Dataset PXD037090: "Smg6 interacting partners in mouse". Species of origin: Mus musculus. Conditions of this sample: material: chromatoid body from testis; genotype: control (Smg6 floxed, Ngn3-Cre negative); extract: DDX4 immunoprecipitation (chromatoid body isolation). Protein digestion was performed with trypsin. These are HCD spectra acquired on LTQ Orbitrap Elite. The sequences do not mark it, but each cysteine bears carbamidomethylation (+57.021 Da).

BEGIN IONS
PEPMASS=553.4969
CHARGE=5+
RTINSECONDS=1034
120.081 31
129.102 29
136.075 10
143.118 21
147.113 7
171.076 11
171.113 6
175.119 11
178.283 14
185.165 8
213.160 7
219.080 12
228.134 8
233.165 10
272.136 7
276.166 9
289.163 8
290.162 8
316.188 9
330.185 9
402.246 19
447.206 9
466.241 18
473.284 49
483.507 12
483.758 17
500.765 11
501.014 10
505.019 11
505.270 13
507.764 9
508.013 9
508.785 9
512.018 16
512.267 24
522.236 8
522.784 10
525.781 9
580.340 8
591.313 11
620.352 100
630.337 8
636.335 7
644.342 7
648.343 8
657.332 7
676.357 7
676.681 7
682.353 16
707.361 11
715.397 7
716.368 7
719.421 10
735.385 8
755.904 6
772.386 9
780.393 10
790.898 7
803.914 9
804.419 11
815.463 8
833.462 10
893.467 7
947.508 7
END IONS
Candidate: GLHTLHSANIIHGSLHQNNVFALNR
Match confidence: 99%
Modified residues: none; Precursor error: +0.1 ppm; Intensity explained: 47%; Bond coverage: 14 of 24; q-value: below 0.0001; Protein's organism: Mus musculus; Stretches of unproven order: G1-L2, H3-H6, S7-N9, G13-Q17
Fragment matches: 120.081 -> imm. F, 143.118 -> a2, 171.113 -> b2, 175.119 -> y1, 228.134 -> internal NI, 272.136 -> y2-17, 289.163 -> y2, 290.162 -> b3-18, 330.185 -> b6^2+, 402.246 -> y3, 466.241 -> b9^2+, 473.284 -> y4, 522.784 -> b10^2+, 620.352 -> y5, 644.342 -> b18^3+, 682.353 -> b19^3+, 719.421 -> y6, 735.385 -> y13^2+, 803.914 -> y14^2+, 804.419 -> y14^2+ iso1, 833.462 -> y7, 947.508 -> y8